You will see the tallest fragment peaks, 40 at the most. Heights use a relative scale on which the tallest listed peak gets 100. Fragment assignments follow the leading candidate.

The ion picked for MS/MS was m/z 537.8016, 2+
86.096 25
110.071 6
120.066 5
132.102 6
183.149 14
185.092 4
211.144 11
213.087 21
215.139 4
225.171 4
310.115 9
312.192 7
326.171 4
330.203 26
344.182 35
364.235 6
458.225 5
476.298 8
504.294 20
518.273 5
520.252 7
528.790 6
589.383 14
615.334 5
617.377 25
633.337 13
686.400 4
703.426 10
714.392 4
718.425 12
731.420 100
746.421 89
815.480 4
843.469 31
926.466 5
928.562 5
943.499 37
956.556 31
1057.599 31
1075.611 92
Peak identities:
132.102 y1 +L
344.182 y3 +PD
458.225 y4 +N
504.294 b4
617.377 b5 +I
731.420 b6 +N
943.499 b8 +PD
326.171 y3-H2O
714.392 b6-NH3
926.466 b8-NH3
476.298 a4
589.383 a5
703.426 a6
528.790 precursor-H2O++
86.096 immonium L/I
Best hit: RLAYINPDL, firm
Modifications: none
Molecular formula: C49H79N13O14
Intensity explained: 41%
Bond coverage: 4 of 8
Protein: Stress-induced-phosphoprotein 1 (STIP1, P31948)
Location: 351-359
Precursor neutral mass: 1073.589 Da

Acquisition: The sample is from Homo sapiens. The sample: run type: fraction series; strain: SK-N-MC expressing HLA-A*02:01; material: cells; health: Ewing sarcoma; treatment: untreated; extract: HLA class I peptides (bb7.2 immunoprecipitation); fraction: 2. Enzyme field: none; sample not digested. The instrument was Orbitrap Fusion.